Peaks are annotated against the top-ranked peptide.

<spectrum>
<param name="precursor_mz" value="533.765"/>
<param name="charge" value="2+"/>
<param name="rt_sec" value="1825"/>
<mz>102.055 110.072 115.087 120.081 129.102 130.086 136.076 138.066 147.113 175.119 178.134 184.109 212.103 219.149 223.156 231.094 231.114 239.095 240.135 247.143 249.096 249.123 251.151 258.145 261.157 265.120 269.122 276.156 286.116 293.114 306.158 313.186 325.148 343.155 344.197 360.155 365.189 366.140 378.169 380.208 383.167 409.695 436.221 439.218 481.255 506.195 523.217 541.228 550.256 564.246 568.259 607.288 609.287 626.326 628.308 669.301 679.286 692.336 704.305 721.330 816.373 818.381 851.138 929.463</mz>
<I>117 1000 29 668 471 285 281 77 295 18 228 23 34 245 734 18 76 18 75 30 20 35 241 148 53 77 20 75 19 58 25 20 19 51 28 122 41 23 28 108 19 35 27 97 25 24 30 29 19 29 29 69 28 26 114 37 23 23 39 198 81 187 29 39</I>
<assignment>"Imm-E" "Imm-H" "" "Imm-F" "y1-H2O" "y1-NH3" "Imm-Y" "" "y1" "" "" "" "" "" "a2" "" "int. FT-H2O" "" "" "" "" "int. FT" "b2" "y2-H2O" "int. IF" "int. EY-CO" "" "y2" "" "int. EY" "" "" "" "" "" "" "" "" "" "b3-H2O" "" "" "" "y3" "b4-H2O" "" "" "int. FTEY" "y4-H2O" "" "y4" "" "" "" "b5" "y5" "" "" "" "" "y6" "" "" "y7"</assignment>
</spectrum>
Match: HIFTEYEK 0.99
Elemental formula: C50H71N11O15
Matched intensity: 72%
Bond coverage: 7 of 7
Probably co-isolated: VFPNGNASMK/2 at m/z 532.77, with b2 = 247.143; b3 = 344.197; y4 = 436.221; y6 = 607.288; y7 = 721.330; y8 = 818.381

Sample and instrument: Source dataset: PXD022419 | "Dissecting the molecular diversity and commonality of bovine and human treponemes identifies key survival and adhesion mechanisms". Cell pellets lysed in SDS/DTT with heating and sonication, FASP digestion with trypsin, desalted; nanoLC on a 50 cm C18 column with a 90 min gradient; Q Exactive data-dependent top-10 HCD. The peptides result from digestion with trypsin. Run on Q Exactive.